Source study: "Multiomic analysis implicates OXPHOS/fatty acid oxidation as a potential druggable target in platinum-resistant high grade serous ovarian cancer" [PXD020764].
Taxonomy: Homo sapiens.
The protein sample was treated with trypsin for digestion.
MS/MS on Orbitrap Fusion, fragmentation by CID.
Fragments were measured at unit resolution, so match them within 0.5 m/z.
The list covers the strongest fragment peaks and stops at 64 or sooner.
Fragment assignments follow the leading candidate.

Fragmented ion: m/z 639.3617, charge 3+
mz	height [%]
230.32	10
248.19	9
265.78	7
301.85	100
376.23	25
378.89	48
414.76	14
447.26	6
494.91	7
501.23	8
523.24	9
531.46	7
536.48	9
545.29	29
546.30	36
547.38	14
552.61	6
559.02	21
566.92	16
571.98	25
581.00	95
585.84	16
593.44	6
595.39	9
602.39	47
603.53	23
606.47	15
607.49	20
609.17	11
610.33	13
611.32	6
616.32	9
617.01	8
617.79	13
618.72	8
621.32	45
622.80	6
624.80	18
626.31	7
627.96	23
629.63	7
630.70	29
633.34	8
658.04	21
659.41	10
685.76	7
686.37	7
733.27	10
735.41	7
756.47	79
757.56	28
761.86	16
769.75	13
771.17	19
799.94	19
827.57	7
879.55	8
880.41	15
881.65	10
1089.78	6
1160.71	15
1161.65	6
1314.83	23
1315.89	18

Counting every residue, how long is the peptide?
Peptide length = 12 residues.

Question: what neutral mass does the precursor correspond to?
1915.063 Da, from (m/z − 1.00728) × 3.

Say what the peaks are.
y1 376.23
y2 546.30
y3 659.41
y4 756.47
y4 2+ 378.89
y5 827.57
y8 2+ 609.17
y9 1314.83
y9 2+ 658.04
b3 602.39
b3 2+ 301.85
b6 2+ 494.91
b8 2+ 581.00
b10 2+ 685.76
b11 2+ 771.17
b8-H2O 2+ 571.98
b11-H2O 2+ 761.86
b5 2+ or y5 2+ 414.76
b7 2+ or y7 2+ 545.29
p-H2O 3+ 633.34
y2 isotope 547.38
b3 isotope 603.53
y4 isotope 757.56
y9 isotope 1315.89

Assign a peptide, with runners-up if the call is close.
[+229.1629]-RTDPEC[+57.0215]TAPIK[+42.0106]K[+229.1629] (prob. 99%)

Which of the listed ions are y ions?
y1, y2, y3, y4, y5, y8 and y9.

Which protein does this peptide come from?
Cap-specific mRNA (nucleoside-2'-O-)-methyltransferase 1 (CMTR1, Q8N1G2), residues 4 to 15.

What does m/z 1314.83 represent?
Identity of m/z 1314.83: y9 - the last 9 residues (PECTAPIKK), charge 1+.

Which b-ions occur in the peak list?
b3, b6, b8, b10 and b11.